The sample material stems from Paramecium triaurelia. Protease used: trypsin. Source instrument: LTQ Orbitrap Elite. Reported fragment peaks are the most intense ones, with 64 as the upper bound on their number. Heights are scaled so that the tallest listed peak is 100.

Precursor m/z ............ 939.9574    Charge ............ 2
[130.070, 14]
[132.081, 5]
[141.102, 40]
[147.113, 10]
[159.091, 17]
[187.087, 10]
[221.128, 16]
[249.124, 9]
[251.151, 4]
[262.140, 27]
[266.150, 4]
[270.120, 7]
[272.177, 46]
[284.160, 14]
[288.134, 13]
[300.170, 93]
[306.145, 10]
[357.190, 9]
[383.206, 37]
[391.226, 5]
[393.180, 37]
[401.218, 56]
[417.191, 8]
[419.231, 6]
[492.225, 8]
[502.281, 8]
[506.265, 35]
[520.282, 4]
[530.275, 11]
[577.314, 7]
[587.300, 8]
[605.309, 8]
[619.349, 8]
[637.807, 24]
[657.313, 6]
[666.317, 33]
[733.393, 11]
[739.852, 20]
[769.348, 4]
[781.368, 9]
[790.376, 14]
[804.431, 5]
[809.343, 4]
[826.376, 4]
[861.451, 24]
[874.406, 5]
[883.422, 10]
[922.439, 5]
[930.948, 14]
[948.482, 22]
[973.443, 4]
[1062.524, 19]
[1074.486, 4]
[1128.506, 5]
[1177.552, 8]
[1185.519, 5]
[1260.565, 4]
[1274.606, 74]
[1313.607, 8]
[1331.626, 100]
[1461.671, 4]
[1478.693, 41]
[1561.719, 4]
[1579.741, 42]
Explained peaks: 147.11 = y1, 262.14 = y2, 393.18 = y3, 506.27 = y4, 619.35 = y5, 733.39 = y6, 804.43 = y7, 861.45 = y8, 948.48 = y9, 1062.52 = y10, 1177.55 = y11, 1274.61 = y12, 637.81 = y12^2+, 1331.63 = y13, 666.32 = y13^2+, 1478.69 = y14, 739.85 = y14^2+, 1579.74 = y15, 790.38 = y15^2+, 883.42 = y16^2+, 300.17 = b2, 401.22 = b3, 605.31 = b5, 1260.57 = b12, 1313.61 = y13-18, 657.31 = y13-18^2+, 1461.67 = y14-17, 1561.72 = y15-18, 781.37 = y15-18^2+, 874.41 = y16-18^2+, 383.21 = b3-18, 530.28 = b4-18, 587.30 = b5-18, 1128.51 = b11-18, 272.18 = a2, 577.31 = a5, 930.95 = prec-18^2+, 221.13 = internal TF-28, 249.12 = internal TF, 288.13 = internal WT, 306.15 = internal TFG, 492.23 = internal WTFG, 159.09 = immonium W
Proposed peptides:
1. IWTFGPDNSGANILMDK: firm, 99%
Formula: C84H127N21O26S
Theoretical neutral mass: 1877.8982 Da
Cleavages seen: 16 of 16
Order taken from the database: none